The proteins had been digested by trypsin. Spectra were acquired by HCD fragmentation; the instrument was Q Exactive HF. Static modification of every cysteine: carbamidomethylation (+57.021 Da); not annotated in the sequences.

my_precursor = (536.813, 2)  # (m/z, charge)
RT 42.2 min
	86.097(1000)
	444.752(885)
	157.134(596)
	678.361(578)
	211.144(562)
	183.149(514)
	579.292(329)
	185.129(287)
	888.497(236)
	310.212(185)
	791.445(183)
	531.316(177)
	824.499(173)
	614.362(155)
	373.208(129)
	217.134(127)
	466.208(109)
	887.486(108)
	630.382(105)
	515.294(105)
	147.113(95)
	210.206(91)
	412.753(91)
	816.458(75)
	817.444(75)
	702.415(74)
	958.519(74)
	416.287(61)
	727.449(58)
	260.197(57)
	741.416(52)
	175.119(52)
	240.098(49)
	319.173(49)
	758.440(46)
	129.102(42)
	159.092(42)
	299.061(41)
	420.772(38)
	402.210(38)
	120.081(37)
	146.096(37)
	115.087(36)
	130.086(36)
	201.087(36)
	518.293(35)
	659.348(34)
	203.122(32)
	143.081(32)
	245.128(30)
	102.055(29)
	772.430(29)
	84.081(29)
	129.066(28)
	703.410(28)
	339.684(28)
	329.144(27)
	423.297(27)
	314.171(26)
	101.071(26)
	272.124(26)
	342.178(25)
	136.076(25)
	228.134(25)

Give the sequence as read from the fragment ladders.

For the precursor at m/z 536.813 in charge state 2+, the neutral mass is 1071.611 Da.

y fragments, read from the C-terminus, starting with one water and one proton (19.018):
y1 175.119: +156.101 = R
y3 319.173: +144.054 = a gap that fits G + S (order open)
y4 466.208: +147.035 = M(+15.99)
y5 579.292: +113.084 = L/I
y6 678.361: +99.069 = V
y7 791.445: +113.084 = L/I
y8 888.497: +97.052 = P
Mass difference, last y ion to MH+: 184.12 = a gap that fits A + L/I (order open)

Combined: <184.12>PLVLM(+15.99)<144.054>R. These steps give only the mass of each gap. Mass does not tell L from I, so L stands for either.

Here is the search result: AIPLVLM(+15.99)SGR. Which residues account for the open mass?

184.12: AI, 184.121 by calculation
144.054: SG, 144.053 by calculation
Calculated mass 1071.611 Da; observed 1071.611 Da.

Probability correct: 0.99
Peaks accounted for: 175.119 y1, 319.173 y3, 466.208 y4, 579.292 y5, 678.361 y6, 339.684 y6^2, 791.445 y7, 888.497 y8, 444.752 y8^2, 185.129 b2, 402.210 y4-CH4SO, 515.294 y5-CH4SO, 614.362 y6-CH4SO, 727.449 y7-CH4SO, 824.499 y8-CH4SO, 412.753 y8-CH4SO^2, 157.134 a2, 183.149 internal IP-CO, 211.144 internal IP, 310.212 internal PLV, 423.297 internal IPLV, 86.097 immonium L/I